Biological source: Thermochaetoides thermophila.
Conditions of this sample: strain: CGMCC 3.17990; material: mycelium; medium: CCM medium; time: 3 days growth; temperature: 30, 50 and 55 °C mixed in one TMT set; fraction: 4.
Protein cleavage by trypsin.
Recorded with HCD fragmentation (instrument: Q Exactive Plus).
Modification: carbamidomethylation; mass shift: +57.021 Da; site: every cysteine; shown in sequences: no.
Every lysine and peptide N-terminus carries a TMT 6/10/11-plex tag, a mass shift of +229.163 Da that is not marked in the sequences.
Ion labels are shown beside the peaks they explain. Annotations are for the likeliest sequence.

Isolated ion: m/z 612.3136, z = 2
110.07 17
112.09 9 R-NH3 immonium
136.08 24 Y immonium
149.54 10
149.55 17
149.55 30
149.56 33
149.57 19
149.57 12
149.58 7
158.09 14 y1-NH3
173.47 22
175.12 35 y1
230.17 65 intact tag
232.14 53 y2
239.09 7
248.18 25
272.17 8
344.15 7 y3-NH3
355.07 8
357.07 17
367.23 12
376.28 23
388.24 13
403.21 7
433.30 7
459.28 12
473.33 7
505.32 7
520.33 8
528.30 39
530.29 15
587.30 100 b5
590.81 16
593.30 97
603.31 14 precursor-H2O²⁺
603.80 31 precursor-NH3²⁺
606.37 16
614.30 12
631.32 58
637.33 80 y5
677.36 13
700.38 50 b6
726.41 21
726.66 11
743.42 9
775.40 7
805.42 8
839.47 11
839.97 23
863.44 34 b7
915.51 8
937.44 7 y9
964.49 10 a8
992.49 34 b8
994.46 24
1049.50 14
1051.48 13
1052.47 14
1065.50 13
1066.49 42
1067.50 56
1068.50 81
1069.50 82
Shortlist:
* GGGADLYEGR (0.99)
Calculated monoisotopic mass: 1222.6145 Da | Cleavages seen: 6 of 9 | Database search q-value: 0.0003 | Species: Chaetomium thermophilum | Neutral mass: 1222.613 Da | Residues whose order the peaks leave open: G2-D5